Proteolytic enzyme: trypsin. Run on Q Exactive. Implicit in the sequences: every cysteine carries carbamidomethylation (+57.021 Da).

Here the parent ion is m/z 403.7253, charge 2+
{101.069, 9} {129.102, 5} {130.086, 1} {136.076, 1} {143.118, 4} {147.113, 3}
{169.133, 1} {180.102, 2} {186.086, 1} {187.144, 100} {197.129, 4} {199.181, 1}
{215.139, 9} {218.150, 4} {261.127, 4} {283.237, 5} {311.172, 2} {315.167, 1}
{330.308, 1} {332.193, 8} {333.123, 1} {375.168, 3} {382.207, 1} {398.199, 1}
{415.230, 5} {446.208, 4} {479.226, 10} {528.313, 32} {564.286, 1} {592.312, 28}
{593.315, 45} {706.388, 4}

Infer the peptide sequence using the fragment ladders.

The precursor is at m/z 403.7253, its charge is 2+, and its neutral mass is 805.436 Da.

y series, C-terminal residue first, counted from water plus a proton (19.018):
y1 147.113: +128.095 = K
y2 218.150: +71.037 = A
y3 332.193: +114.043 = N
y4 479.226: +147.033 = M(+15.99)
y5 592.312: +113.086 = L/I
The last y ion falls 214.13 short of MH+, which corresponds to a mass that would fit L/I + T

The steps fix <214.13>LM(+15.99)NAK, where a mass stands for residues that they leave open. L is written for L/I.

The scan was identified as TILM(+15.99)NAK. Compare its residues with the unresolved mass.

214.13: TI, 214.132 by calculation
Total: 805.437 Da calculated, 805.436 Da from the precursor.

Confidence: secure, 99%
Assignments: 147.113 y(1) | 218.150 y(2) | 332.193 y(3) | 479.226 y(4) | 592.312 y(5) | 215.139 b(2) | 129.102 y(1)-18 | 130.086 y(1)-17 | 315.167 y(3)-17 | 415.230 y(4)-64 | 528.313 y(5)-64 | 197.129 b(2)-18 | 187.144 a(2) | 186.086 internal-NA | 261.127 internal-LM(+15.99) | 333.123 internal-M(+15.99)NA | 375.168 internal-LM(+15.99)N | 446.208 internal-LM(+15.99)NA